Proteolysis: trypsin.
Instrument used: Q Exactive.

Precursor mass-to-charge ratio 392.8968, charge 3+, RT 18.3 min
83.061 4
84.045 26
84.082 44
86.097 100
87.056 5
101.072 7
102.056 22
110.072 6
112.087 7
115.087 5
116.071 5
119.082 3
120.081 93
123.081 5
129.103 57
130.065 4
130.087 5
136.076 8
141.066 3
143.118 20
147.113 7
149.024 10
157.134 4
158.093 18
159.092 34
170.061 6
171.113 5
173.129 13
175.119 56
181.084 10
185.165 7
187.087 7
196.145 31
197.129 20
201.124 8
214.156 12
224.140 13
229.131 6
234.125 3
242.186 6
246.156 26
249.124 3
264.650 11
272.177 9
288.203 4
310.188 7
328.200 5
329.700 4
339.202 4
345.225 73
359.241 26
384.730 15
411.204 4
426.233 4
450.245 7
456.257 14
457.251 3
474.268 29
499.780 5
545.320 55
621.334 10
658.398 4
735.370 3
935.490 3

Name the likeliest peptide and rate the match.
  IKTVNFEGLR (high)

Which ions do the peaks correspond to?
86.097 -> immonium L/I, 120.081 -> immonium F, 345.225 -> y3, 175.119 -> y1, 84.082 -> immonium K-NH3, 474.268 -> y4, 84.045 -> immonium E-H2O, 102.056 -> immonium E, 143.118 -> internal GL-CO, 158.093 -> y1-NH3, 456.257 -> y4-H2O, 173.129 -> internal TV-CO, 621.334 -> y5, 201.124 -> internal TV, 112.087 -> immonium R-NH3, 242.186 -> b2, 87.056 -> immonium N, 171.113 -> internal GL, 328.200 -> y3-NH3, 288.203 -> y2, 735.370 -> y6, 935.490 -> y8

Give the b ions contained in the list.
b2.

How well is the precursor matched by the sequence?
The computed m/z is 392.8960; the error is therefore +2.0 ppm.